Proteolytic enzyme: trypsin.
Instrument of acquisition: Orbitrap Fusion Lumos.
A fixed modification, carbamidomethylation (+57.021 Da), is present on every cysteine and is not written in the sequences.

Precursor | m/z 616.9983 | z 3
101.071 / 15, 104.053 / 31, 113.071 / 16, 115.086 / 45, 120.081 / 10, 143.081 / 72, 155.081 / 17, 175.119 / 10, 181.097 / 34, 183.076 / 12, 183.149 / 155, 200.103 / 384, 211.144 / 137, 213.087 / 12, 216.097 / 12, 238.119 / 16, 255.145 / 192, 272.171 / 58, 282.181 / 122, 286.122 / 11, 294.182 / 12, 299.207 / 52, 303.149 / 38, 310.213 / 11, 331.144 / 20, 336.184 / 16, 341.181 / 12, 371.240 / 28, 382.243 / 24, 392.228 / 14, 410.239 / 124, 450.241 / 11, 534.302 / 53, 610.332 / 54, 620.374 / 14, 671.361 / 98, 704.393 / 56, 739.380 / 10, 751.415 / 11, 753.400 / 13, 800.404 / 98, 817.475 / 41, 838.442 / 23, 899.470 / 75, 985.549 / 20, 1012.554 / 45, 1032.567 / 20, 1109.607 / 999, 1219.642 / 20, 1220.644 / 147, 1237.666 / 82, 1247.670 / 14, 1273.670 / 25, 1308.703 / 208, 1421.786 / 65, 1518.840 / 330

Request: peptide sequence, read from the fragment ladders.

The neutral mass of the precursor (m/z 616.9983, 3+) is 1847.973 Da.

y-ion series, C-terminus onward, starting at 19.018 (water plus a proton):
y1 175.119: +156.101 = R
y2 272.171: +97.052 = P
y3 371.240: +99.069 = V
y4 534.302: +163.062 = Y
y5 671.361: +137.059 = H
y6 800.404: +129.043 = E
y7 899.470: +99.066 = V
y8 1012.554: +113.084 = L/I
y9 1109.607: +97.053 = P
y10 1237.666: +128.059 = Q
y11 1308.703: +71.037 = A
y12 1421.786: +113.083 = L/I
y13 1518.840: +97.054 = P
Last y ion to MH+: 330.14 = a stretch of undetermined residues

The b ladder begins at 1.007 (a proton) and is read from the N-terminus:
b2 143.081: +142.074 = a mass that would fit A + A
b3 200.103: +57.022 = G
b4 331.144: +131.041 = M

From these steps alone: {142.074}GMPLAQPLVEHYVPR. Read L as L or I.

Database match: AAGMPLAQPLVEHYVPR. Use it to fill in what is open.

AA weighs 142.074, for the gap of 142.074.
The whole peptide comes to 1847.972 Da, against 1847.973 measured.

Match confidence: 0.99
Assignments: 1109.607 = y(9)+; 200.103 = b(3)+; 1518.840 = y(13)+; 1308.703 = y(11)+; 255.145 = y(2)-NH3+; 183.149 = internal PL-CO; 1220.644 = y(10)-NH3+; 211.144 = internal PL; 410.239 = internal PLAQ; 282.181 = internal PLA; 671.361 = y(5)+; 800.404 = y(6)+; 1237.666 = y(10)+; 899.470 = y(7)+; 143.081 = b(2)+; 1421.786 = y(12)+; 272.171 = y(2)+; 610.332 = y(10)-H2O++; 534.302 = y(4)+; 115.086 = a(2)+; 1012.554 = y(8)+; 303.149 = a(4)+; 104.053 = imm(M); 371.240 = y(3)+; 331.144 = b(4)+; 336.184 = y(5)++; 101.071 = imm(Q); 620.374 = internal PLAQPL; 286.122 = internal GMP; 450.241 = y(7)++; 751.415 = y(13)-NH3++; 310.213 = internal PLV; 175.119 = y(1)+; 739.380 = internal PLVEHY